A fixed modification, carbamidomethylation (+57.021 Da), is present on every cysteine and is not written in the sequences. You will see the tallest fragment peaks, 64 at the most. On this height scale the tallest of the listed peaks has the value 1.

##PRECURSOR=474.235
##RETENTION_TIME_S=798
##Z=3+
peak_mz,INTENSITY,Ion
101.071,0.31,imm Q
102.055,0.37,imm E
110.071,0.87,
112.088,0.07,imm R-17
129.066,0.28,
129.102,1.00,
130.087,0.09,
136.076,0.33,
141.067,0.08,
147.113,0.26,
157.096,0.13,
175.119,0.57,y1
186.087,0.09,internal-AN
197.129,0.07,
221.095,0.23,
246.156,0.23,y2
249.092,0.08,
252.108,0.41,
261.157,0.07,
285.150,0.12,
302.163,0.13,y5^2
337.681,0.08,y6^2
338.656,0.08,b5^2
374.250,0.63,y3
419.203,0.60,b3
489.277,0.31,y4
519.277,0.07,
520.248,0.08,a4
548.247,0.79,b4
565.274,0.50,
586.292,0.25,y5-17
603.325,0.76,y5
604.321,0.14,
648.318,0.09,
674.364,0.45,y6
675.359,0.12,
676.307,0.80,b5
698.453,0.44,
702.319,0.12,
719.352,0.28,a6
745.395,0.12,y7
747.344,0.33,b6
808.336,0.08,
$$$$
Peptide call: RFDEQAANDKAR (99%)
Modified residues: none | Molecular formula: C58H93N21O21 | Theoretical neutral mass: 1419.6855 Da | Matched intensity: 57% | Backbone bonds with an ion: 9 of 11 | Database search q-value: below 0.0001 | Order taken from the database: R1-D3

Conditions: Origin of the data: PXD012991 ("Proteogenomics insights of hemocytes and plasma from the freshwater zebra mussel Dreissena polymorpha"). Sampled organism(s): Dreissena polymorpha. The digesting enzyme was trypsin. Spectra were acquired on Q Exactive.